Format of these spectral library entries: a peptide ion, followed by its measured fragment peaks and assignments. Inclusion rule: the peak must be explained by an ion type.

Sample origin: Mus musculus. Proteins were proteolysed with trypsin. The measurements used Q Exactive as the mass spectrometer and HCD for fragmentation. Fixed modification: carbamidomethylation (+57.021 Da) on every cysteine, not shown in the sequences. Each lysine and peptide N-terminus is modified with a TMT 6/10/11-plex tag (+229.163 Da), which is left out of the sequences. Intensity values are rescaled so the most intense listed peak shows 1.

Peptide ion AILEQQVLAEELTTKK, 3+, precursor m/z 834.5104
230.170 ; intensité 1.000 <tag ion>
301.207 ; intensité 0.544 <b1>
414.291 ; intensité 0.518 <b2>
527.376 ; intensité 0.509 <b3>
656.417 ; intensité 0.442 <b4>
912.538 ; intensité 0.376 <b6>
376.276 ; intensité 0.354 <y1>
784.476 ; intensité 0.274 <b5>
935.629 ; intensité 0.230 <y4>
1011.604 ; intensité 0.227 <b7>
273.212 ; intensité 0.198 <a1>
524.860 ; intensité 0.140 <y5^2+>
1048.713 ; intensité 0.121 <y5>
468.318 ; intensité 0.115 <y4^2+>
386.296 ; intensité 0.112 <a2>
733.533 ; intensité 0.110 <y2>
101.071 ; intensité 0.096 <imm Q>
1377.838 ; intensité 0.090 <y8>
1124.692 ; intensité 0.085 <b8>
1490.918 ; intensité 0.080 <y9>
1306.805 ; intensité 0.075 <y7>
1177.758 ; intensité 0.075 <y6>
689.419 ; intensité 0.062 <y8^2+>
589.382 ; intensité 0.059 <y6^2+>
Confidence: confident